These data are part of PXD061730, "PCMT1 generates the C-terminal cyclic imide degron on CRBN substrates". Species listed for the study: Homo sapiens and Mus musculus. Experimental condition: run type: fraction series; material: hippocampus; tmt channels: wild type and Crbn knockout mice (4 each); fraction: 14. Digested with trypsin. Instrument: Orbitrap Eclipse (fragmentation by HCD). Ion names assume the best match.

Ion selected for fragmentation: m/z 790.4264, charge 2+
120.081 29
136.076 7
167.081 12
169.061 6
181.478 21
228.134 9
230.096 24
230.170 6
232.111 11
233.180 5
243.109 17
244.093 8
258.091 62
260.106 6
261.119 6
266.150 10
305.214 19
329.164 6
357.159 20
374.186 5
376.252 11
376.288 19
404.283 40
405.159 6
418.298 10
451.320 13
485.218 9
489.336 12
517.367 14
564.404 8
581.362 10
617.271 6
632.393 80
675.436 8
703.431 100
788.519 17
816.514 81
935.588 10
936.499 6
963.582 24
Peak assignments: 261.119 y3 +QGG, 617.271 y6 +PC(+57.02)V, 404.283 b1 +(+304.21)-V, 517.367 b2 +L, 632.393 b3 +D, 703.431 b4 +A, 816.514 b5 +L, 963.582 b6 +F, 243.109 y3-H2O, 244.093 y3-NH3, 376.288 a1, 675.436 a4, 788.519 a5, 935.588 a6, 228.134 internal VQ, 230.096 internal PC(+57.02)-CO, 232.111 internal C(+57.02)V-CO, 258.091 internal PC(+57.02), 260.106 internal C(+57.02)V, 357.159 internal PC(+57.02)V, 405.159 internal FPC(+57.02), 485.218 internal PC(+57.02)VQ, 120.081 immonium F, 305.214 intact tag
Best match: (+304.21)-VLDALFPC(+57.02)VQGG, probability 99%
Modifications: a TMTpro tag on the N-terminus and carbamidomethylation on C8 | Precursor error: -1.1 ppm | Explained intensity: 81% | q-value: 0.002 | Measured neutral mass: 1578.838 Da | Cleavage: one end was not made by the enzyme | Order not fixed by the main ion series: P7-V9, Q10-G12